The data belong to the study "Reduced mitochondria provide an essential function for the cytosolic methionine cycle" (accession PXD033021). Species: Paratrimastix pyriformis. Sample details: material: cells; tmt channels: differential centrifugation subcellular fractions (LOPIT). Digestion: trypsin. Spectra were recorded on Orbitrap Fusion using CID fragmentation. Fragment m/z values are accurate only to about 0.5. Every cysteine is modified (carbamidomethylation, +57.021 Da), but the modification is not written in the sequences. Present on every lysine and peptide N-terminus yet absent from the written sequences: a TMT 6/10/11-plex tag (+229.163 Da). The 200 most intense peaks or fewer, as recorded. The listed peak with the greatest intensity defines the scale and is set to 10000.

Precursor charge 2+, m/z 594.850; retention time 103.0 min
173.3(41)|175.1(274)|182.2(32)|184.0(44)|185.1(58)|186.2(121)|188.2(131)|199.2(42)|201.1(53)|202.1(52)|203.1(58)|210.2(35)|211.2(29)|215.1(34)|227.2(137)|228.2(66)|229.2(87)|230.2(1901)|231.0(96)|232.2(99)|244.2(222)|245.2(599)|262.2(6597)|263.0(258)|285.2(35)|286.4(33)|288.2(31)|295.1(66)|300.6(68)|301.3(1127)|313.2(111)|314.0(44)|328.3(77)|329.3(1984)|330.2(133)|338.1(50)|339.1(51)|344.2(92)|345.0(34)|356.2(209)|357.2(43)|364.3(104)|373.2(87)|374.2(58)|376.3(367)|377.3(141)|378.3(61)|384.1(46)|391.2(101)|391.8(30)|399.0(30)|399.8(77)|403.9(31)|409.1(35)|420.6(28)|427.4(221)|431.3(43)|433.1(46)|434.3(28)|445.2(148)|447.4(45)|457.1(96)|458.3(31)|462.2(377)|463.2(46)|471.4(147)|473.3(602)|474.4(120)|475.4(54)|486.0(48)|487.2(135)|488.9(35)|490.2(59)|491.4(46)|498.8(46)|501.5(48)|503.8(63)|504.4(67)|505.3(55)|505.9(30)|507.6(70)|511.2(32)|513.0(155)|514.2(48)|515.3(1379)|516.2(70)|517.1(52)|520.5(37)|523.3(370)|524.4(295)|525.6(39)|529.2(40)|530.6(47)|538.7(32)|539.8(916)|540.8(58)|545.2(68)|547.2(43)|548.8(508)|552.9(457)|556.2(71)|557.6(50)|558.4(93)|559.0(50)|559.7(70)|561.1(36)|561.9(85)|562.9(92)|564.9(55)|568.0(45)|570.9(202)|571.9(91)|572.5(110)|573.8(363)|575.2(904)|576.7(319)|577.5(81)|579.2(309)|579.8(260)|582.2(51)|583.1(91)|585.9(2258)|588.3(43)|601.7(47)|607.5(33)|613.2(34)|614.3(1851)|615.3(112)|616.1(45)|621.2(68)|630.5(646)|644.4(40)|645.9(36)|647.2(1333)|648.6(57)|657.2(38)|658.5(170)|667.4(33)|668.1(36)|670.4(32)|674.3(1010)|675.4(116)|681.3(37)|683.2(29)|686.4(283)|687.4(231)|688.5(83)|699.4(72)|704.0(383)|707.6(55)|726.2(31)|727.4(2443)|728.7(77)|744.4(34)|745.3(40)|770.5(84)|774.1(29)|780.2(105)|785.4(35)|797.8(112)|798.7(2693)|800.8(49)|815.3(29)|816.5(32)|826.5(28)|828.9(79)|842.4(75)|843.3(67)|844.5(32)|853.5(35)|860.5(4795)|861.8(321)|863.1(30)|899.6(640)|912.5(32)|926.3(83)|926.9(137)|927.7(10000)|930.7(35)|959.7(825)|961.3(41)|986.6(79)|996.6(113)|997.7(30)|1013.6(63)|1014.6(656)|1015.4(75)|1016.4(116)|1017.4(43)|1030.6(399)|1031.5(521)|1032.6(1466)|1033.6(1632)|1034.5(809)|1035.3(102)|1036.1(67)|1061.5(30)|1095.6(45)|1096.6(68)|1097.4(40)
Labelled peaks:
175.1 y1 +R
262.2 y2 +S
462.2 y4 +AE
575.2 y5 +L
674.3 y6 +V
860.5 y7 +W
329.3 b1 +V
515.3 b2 +W
614.3 b3 +V
727.4 b4 +L
798.7 b5 +A
927.7 b6 +E
1014.6 b7 +S
244.2 y2-H2O
245.2 y2-NH3
301.3 a1
899.6 a6
585.9 precursor-H2O 2+
463.2 y4 13C
516.2 b2 13C
615.3 b3 13C
675.4 y6 13C
1015.4 b7 13C
Assignment: VWVLAESR
Match confidence: 0.99
PTMs: only the fixed ones
Monoisotopic mass: 1187.6865 Da
Cleavages seen: 7 of 7
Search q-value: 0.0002
Source protein: isoleucine--tRNA ligase (PAPYR_809, A0ABQ8UWE3)
Taxon: Paratrimastix pyriformis
Neutral mass: 1187.685 Da